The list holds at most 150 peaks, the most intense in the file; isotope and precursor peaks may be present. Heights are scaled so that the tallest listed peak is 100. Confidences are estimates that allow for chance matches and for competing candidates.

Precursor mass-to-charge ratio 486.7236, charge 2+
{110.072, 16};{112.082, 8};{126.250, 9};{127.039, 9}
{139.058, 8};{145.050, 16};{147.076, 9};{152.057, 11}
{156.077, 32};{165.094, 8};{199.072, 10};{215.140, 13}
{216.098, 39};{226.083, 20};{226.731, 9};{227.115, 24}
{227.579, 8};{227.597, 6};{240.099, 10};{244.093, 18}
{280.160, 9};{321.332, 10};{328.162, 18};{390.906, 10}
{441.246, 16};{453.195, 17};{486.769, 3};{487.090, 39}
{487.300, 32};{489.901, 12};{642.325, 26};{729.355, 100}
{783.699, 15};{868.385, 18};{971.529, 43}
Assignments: 156.077 y1 | 227.115 y2 | 328.162 y3 | 441.246 y4 | 642.325 y6 | 729.355 y7 | 244.093 b2 | 226.083 b2-H2O | 216.098 a2 | 215.140 int LT | 110.072 imm. H
Best candidate: NESSNLTAH [0.99]
PTMs: none
Chemical formula: C38H61N13O17
Error: +1.9 ppm
Explained intensity: 49%
Bonds covered: 6 of 8
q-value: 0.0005
Protein: Zinc finger protein 430 (ZNF430, Q9H8G1)
Taxon: Homo sapiens
Measured neutral mass: 971.433 Da
Residues the ladder does not order: N1-E2, S4-N5

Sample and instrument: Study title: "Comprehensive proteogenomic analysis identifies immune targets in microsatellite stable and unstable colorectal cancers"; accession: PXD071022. The sample analysed here came from Homo sapiens. Recorded for this sample: material: primary tumor tissue (large intestine); clinical group: colorectal adenocarcinoma; extract: HLA class I peptides (W6/32 immunoprecipitation). The peptides were analyzed without enzymatic digestion. Instrument for these spectra: Orbitrap Ascend.